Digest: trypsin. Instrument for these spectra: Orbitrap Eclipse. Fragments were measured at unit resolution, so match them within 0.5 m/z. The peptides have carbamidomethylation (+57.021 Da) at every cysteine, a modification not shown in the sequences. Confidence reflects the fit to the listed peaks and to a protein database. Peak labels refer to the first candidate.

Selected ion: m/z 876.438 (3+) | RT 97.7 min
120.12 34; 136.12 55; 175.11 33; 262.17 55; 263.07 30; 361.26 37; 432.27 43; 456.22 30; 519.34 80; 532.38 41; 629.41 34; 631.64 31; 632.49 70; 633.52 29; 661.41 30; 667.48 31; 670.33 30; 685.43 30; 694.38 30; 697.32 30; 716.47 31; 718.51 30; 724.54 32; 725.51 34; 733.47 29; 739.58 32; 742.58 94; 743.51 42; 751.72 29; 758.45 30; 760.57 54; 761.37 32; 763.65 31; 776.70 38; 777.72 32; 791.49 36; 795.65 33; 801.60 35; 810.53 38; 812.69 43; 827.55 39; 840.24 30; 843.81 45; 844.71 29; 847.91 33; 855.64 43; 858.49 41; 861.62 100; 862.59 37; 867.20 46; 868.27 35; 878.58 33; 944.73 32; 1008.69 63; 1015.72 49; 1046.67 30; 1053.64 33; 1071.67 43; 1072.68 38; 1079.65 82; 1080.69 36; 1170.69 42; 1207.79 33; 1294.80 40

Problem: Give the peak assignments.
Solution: y1+ = 175.11, y2+ = 262.17, y3+ = 361.26, y4+ = 432.27, y5+ = 519.34, y6+ = 632.49, y7+ = 760.57, y8+ = 861.62, y9+ = 1008.69, y10+ = 1079.65, y11+ = 1207.79, y12+ = 1294.80, y15++ = 843.81, b7+ = 742.58, b8+ = 855.64, b10+ = 1071.67, b11+ = 1170.69, b12++ = 667.48, b15++ = 810.53, b10-H2O+ = 1053.64, imm(Y) = 136.12, y6+ isotope = 633.52, b7+ isotope = 743.51, y8+ isotope = 862.59, y10+ isotope = 1080.69

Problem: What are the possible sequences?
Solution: {"ISAQDQVLSEVYSQAM[Oxidation]TQLSAVSR": "99%"}

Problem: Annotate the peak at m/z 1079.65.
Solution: At m/z 1079.65: y10+, corresponding to the last 10 residues (AMTQLSAVSR), charge 1+.

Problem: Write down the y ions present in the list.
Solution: y1, y2, y3, y4, y5, y6, y7, y8, y9, y10, y11, y12 and y15.

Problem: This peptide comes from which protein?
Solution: Vacuolar atp synthase subunit e, putative (TGME49_305290, S8EVC9), residues 193 to 216.

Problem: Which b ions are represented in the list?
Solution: b7, b8, b10, b11, b12 and b15.